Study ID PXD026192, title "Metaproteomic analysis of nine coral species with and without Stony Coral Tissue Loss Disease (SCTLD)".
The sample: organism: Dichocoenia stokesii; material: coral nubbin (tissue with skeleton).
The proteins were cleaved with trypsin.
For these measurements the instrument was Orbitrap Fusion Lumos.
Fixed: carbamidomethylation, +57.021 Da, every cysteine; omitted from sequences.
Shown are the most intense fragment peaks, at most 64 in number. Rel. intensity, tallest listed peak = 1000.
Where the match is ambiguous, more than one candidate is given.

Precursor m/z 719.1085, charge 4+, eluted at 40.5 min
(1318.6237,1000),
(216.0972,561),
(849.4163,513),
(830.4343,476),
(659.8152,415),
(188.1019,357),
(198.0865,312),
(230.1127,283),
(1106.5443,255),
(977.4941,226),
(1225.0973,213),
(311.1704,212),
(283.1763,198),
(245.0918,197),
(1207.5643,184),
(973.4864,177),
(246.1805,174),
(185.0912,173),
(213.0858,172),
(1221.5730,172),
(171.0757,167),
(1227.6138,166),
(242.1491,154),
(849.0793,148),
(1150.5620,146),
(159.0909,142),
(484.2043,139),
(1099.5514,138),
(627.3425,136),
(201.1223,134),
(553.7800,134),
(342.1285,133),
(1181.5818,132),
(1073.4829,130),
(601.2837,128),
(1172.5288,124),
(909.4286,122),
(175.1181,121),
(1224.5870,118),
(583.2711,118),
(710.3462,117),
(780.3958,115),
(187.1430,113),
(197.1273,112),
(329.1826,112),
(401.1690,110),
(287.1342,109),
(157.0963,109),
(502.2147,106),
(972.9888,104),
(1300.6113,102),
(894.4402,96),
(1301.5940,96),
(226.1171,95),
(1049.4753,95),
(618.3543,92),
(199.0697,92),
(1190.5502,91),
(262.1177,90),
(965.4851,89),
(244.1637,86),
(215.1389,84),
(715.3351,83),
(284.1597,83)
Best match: NTLPSSETVKQELQPDEFPDRSEVK [very strong, 99%]
Error: -1.4 ppm; Bond coverage: 11 of 24; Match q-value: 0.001; Measured neutral mass: 2872.405 Da; Order not shown by the fragments: N1-T2, S5-V9, K10-Q14, P19-D20, R21-E23, V24-K25
Peaks accounted for: {"157.10": "internal PS-CO", "185.09": "internal PS", "187.14": "internal TL-CO", "188.10": "a(2)", "197.13": "internal TL-H2O", "198.09": "b(2)-H2O", "199.07": "b(2)-NH3", "201.12": "internal TV", "213.09": "internal PD", "215.14": "internal TL", "216.10": "b(2)", "226.12": "internal QP", "242.15": "internal LQ", "246.18": "y(2)", "311.17": "b(3)-H2O", "329.18": "b(3)", "342.13": "internal PDE", "502.21": "internal PSSET", "553.78": "y(9)++", "583.27": "b(6)-NH3", "601.28": "internal PSSETV", "618.35": "y(5)", "659.82": "y(11)++", "715.34": "y(12)-NH3++", "830.43": "y(7)", "849.08": "y(22)+++", "972.99": "y(16)++", "973.49": "y(16)++ 13C", "977.49": "y(8)", "1106.54": "y(9)", "1221.57": "y(10)", "1224.59": "y(21)++", "1225.10": "y(21)++ 13C", "1300.61": "y(11)-H2O", "1301.59": "y(11)-NH3", "1318.62": "y(11)"}